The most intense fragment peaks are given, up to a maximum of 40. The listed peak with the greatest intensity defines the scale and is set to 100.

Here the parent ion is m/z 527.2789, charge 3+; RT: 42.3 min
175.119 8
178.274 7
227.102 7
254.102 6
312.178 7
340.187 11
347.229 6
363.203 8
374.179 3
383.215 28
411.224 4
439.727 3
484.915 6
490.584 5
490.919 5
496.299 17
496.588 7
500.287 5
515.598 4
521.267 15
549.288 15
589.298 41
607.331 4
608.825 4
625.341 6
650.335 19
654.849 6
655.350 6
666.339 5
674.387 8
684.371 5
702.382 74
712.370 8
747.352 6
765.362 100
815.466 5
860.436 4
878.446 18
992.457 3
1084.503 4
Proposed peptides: {"KYAPELLN(deam)TSDSLK": 0.99}
Mods: deamidation on N8 | Monoisotopic mass: 1578.8141 Da | Share of listed intensity explained: 67% | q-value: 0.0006 | Protein: DNA replication licensing factor MCM6 (MCM6, P53091) | Protein positions: 191-204 | Precursor neutral mass: 1578.815 Da
Peak annotations:
* 227.102 = int(PE)
* 340.187 = int(PEL)
* 347.229 = y(3)+
* 363.203 = b(3)+
* 374.179 = y(7)-H2O++
* 411.224 = int(APEL)
* 439.727 = y(8)++
* 549.288 = y(5)+
* 589.298 = b(5)+
* 650.335 = y(6)+
* 674.387 = a(6)+
* 684.371 = b(6)-H2O+
* 702.382 = b(6)+
* 747.352 = y(7)-H2O+
* 765.362 = y(7)+
* 815.466 = b(7)+
* 860.436 = y(8)-H2O+
* 878.446 = y(8)+

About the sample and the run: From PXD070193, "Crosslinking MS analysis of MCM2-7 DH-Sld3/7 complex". Species: Saccharomyces cerevisiae. Recorded for this sample: run type: fraction series; material: purified MCM2-7 double hexamer-Sld3/Sld7 protein complex; treatment: BS3 crosslinking; dose: 5 mM BS3; extract: tryptic peptides, size exclusion enriched crosslinked peptides; fraction: SEC fraction 10. Proteins were cut into peptides with trypsin. Instrument | Orbitrap Fusion Lumos.